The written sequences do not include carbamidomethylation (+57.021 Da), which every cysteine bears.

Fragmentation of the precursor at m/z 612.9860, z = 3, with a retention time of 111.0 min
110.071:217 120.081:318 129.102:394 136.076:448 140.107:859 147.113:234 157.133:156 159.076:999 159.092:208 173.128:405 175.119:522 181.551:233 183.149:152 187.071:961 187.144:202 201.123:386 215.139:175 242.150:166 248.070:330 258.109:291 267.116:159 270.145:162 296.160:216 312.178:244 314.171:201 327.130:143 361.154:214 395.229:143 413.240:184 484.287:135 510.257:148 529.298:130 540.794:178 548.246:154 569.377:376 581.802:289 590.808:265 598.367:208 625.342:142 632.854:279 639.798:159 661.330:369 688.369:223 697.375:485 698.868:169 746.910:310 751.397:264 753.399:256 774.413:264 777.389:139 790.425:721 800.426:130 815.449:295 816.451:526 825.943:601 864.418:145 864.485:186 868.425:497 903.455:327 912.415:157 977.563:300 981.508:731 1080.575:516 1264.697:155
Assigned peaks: a2 (159.076), b2 (187.071), y7 (981.508), y12^2 (790.425), y13^2 (825.943), y1 (175.119), y8 (1080.575), y6 (868.425), y10^2 (697.375), y11^2 (746.910), b3 (258.109), y9^2 (632.854), y5 (753.399), y2 (312.178), y10-H2O^2 (688.369), imm(H) (110.071), int. EK(+56.03)-H2O (296.160), int. EK(+56.03) (314.171), int. VEK(+56.03) (413.240), y8^2 (540.794), b12^2 (698.868), y9 (1264.697), int. VEK(+56.03)-H2O (395.229), b4-H2O (327.130), y4 (625.342)
ID: DAASVEK(+56.03)VLDQK(+56.03)EHR (fairly high)
Mods: propionylation on K7 and propionylation on K12
Calculated mass: 1835.9377 Da
Matched intensity: 48%
Cleavages seen: 13 of 14
Organism: Homo sapiens
Measured neutral mass: 1835.936 Da
Order taken from the database: D1-A2

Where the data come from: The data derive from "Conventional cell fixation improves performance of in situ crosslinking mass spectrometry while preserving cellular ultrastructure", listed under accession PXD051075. The study's record names Escherichia coli and Homo sapiens. The sample: strain: A549; material: cells; treatment: no fixation; dose: 1 mM labeling reagent; time: 30 min labeling; medium: Ham's F-12K with 10% FBS. The protein sample was treated with trypsin for digestion. Acquired on Orbitrap Eclipse with HCD.